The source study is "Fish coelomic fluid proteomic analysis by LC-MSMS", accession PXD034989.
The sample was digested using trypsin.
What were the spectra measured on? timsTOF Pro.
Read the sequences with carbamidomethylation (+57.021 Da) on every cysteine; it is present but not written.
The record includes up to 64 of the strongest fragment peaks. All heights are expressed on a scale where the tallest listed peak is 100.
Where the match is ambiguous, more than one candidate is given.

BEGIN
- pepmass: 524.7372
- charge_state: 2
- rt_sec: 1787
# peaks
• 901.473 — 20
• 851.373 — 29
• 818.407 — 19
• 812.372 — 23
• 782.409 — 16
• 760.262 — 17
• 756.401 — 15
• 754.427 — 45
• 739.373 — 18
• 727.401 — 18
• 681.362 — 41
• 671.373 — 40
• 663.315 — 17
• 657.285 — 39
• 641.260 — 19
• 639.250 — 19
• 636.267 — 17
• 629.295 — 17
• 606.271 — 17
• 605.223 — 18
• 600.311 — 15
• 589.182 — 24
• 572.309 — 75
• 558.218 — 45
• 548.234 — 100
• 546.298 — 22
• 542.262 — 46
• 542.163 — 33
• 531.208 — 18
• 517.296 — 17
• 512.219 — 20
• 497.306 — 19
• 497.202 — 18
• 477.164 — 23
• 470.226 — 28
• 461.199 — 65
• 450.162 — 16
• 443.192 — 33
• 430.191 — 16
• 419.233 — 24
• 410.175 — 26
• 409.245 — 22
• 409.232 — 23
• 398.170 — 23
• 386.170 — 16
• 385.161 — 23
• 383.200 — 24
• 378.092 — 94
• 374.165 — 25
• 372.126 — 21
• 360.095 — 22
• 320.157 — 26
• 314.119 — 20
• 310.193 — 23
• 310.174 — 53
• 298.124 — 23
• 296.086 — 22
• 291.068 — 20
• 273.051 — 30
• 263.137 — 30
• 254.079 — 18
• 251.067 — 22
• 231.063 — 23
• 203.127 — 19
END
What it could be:
1) DDM(+15.99)VYVYK (very high)
Calculated monoisotopic mass: 1047.4583 Da
Mass error: +1.5 ppm
Bonds covered: 5 of 7
Source protein: Hemopexin (hpxa, A0A673WES4)
Location: 314-321
Peaks accounted for:
* 231.063 = b2
* 310.174 = y2
* 378.092 = b3
* 409.245 = y3
* 477.164 = b4
* 572.309 = y4
* 671.373 = y5
* 818.407 = y6